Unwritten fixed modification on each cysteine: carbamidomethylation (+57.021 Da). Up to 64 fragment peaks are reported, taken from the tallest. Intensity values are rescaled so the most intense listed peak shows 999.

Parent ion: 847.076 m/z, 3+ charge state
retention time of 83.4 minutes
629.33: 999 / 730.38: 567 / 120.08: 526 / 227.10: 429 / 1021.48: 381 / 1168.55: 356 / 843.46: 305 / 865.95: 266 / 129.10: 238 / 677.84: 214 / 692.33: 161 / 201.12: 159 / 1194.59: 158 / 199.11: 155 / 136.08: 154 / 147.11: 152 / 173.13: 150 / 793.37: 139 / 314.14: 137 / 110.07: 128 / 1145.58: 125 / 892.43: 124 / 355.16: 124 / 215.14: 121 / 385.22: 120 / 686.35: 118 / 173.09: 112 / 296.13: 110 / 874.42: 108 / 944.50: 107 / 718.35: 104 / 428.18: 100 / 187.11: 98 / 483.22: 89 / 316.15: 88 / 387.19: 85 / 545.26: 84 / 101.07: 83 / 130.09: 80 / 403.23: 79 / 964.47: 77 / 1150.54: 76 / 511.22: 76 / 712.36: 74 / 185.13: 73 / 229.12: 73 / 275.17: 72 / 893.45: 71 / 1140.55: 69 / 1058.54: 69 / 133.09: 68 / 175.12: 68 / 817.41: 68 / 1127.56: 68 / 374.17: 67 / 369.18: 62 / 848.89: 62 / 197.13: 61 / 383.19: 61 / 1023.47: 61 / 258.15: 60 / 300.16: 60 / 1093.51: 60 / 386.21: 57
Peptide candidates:
#1 LYMHFTVEFPESNTLTPEQQK, probability 0.99
Modified residues: none
Theoretical neutral mass: 2538.2101 Da
Matched intensity: 81%
Bond coverage: 15 of 20
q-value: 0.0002
Precursor neutral mass: 2538.206 Da
Order not fixed by the main ion series: L1-H4, P10-E11, P17-E18
Peak identities:
629.33: 999 y5 / 730.38: 567 y6 / 120.08: 526 imm. F / 227.10: 429 internal PE / 1021.48: 381 b8 / 1168.55: 356 b9 / 843.46: 305 y7 / 865.95: 266 unassigned / 129.10: 238 y1-H2O / 677.84: 214 y12-NH3²⁺ / 692.33: 161 b5 / 201.12: 159 internal TV / 1194.59: 158 unassigned / 199.11: 155 internal TP / 136.08: 154 imm. Y / 147.11: 152 y1 / 173.13: 150 internal TV-CO / 793.37: 139 b6 / 314.14: 137 internal PES / 110.07: 128 imm. H / 1145.58: 125 y10 / 892.43: 124 b7 / 355.16: 124 internal PEQ / 215.14: 121 internal TL / 385.22: 120 y3-H2O / 686.35: 118 y12²⁺ / 173.09: 112 unassigned / 296.13: 110 internal PES-H2O / 874.42: 108 b7-H2O / 944.50: 107 y8 / 718.35: 104 unassigned / 428.18: 100 internal PESN / 187.11: 98 unassigned / 483.22: 89 internal PEQQ / 316.15: 88 unassigned / 387.19: 85 unassigned / 545.26: 84 b4 / 101.07: 83 imm. Q / 130.09: 80 y1-NH3 / 403.23: 79 y3 / 964.47: 77 unassigned / 1150.54: 76 b9-H2O / 511.22: 76 unassigned / 712.36: 74 y6-H2O / 185.13: 73 unassigned / 229.12: 73 internal VE / 275.17: 72 y2 / 893.45: 71 unassigned / 1140.55: 69 unassigned / 1058.54: 69 y9 / 133.09: 68 unassigned / 175.12: 68 unassigned / 817.41: 68 unassigned / 1127.56: 68 y10-H2O / 374.17: 67 internal EFP / 369.18: 62 unassigned / 848.89: 62 b14²⁺ / 197.13: 61 internal TL-H2O / 383.19: 61 unassigned / 1023.47: 61 unassigned / 258.15: 60 y2-NH3 / 300.16: 60 unassigned / 1093.51: 60 unassigned / 386.21: 57 y3-NH3

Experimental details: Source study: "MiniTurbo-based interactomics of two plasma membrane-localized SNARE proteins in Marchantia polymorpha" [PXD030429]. Organism: Marchantia polymorpha. Digest: trypsin. Measured on Q Exactive (HCD).